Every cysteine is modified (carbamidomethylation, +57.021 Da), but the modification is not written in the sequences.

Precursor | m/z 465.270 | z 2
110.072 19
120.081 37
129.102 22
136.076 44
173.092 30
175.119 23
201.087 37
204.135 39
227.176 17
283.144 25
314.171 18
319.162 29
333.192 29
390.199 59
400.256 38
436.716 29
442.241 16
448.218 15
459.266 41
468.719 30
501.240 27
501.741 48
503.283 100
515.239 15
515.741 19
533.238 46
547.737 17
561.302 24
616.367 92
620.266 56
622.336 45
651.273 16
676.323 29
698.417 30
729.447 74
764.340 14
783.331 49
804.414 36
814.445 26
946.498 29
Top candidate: AELLLADGK
How sure: 0.99
PTMs: none
Chemical formula: C41H72N10O14
Theoretical neutral mass: 928.5229 Da
Bonds covered: 6 of 8
Protein match: MICOS complex subunit MIC60 (PPAR00522_LOCUS10287, A0A6U0VF67)
Observed mass: 928.525 Da
Residues the ladder does not order: A1-E2, G8-K9
What each peak is:
110.072 19 unknown
120.081 37 unknown
129.102 22 y1-H2O
136.076 44 unknown
173.092 30 a2
175.119 23 unknown
201.087 37 b2
204.135 39 y2
227.176 17 unknown
283.144 25 unknown
314.171 18 b3
319.162 29 y3
333.192 29 unknown
390.199 59 y4
400.256 38 unknown
436.716 29 unknown
442.241 16 unknown
448.218 15 unknown
459.266 41 unknown
468.719 30 unknown
501.240 27 unknown
501.741 48 unknown
503.283 100 y5
515.239 15 unknown
515.741 19 unknown
533.238 46 unknown
547.737 17 unknown
561.302 24 unknown
616.367 92 y6
620.266 56 unknown
622.336 45 unknown
651.273 16 unknown
676.323 29 unknown
698.417 30 unknown
729.447 74 y7
764.340 14 unknown
783.331 49 unknown
804.414 36 unknown
814.445 26 unknown
946.498 29 unknown

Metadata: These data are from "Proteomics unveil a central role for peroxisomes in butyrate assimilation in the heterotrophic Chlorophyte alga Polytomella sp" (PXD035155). This one is from Polytomella sp. SAG 198.80. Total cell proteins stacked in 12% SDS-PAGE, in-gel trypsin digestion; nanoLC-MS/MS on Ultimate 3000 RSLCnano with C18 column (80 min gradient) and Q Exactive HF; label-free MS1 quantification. Sample details: strain: SAG 198.80; material: cells; medium: HBP medium with butyrate (1 gC/L); time: exponential growth phase. Cleavage enzyme: trypsin. Measured on Q Exactive HF.